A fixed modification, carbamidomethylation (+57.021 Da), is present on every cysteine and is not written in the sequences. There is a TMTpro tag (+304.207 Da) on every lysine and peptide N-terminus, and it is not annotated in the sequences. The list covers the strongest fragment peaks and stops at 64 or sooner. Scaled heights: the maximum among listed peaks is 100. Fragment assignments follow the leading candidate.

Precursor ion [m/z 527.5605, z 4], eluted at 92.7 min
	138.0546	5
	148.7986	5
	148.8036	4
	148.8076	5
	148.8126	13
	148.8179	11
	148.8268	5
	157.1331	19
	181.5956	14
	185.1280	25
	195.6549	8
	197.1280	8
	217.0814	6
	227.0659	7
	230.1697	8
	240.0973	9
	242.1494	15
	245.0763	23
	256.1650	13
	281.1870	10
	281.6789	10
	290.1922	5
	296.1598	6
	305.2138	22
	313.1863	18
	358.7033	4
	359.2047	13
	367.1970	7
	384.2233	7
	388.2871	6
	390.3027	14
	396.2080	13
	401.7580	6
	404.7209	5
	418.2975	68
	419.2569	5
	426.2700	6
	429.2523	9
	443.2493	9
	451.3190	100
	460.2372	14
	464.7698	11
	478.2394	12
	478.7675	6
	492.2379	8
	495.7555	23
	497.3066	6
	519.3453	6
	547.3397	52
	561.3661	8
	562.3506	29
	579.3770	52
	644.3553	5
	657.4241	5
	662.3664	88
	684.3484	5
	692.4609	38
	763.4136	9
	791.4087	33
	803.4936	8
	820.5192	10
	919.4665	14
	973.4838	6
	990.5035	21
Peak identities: 157.1331 [internal-AL-CO], 185.1280 [internal-AL], 217.0814 [internal-ED-CO], 227.0659 [internal-ED-H2O], 242.1494 [internal-LQ], 245.0763 [internal-ED], 256.1650 [internal-ALA], 281.6789 [y(2)-NH3++], 290.1922 [y(2)++], 305.2138 [intact tag], 313.1863 [internal-QAL], 384.2233 [internal-QALA], 390.3027 [a(1)], 418.2975 [b(1)], 426.2700 [internal-LALQ], 451.3190 [y(1)], 519.3453 [a(2)], 547.3397 [b(2)], 561.3661 [y(2)-H2O], 562.3506 [y(2)-NH3], 579.3770 [y(2)], 644.3553 [b(3)-H2O], 662.3664 [b(3)], 692.4609 [y(3)], 763.4136 [a(4)], 791.4087 [b(4)], 803.4936 [y(4)-NH3], 820.5192 [y(4)], 919.4665 [b(5)], 973.4838 [b(6)-NH3], 990.5035 [b(6)]
Proposed peptide: IEDEQALALQLQK
Confidence in the match: high, 99%
Modifications: only the fixed ones
Formula: C81[13C]14H161N19[15N]4O29
Theoretical neutral mass: 2106.2182 Da
Error: -2.5 ppm
Matched intensity: 72%
Protein match: Myosin-6 (Myh6, Q02566)
Neutral mass: 2106.213 Da
Residues the ladder does not order: L7-L9

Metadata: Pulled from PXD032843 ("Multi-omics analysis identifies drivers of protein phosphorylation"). Sampled organism(s): Mus musculus. Conditions of this sample: strain: Collaborative Cross strains (mixed in multiplex); material: heart; treatment: fasted 6 hours; extract: Fe-NTA phosphopeptide enrichment; multiplexed samples: male and female mice of 58 Collaborative Cross strains plus pooled reference. Proteolysis: trypsin. Method used for fragmentation: HCD.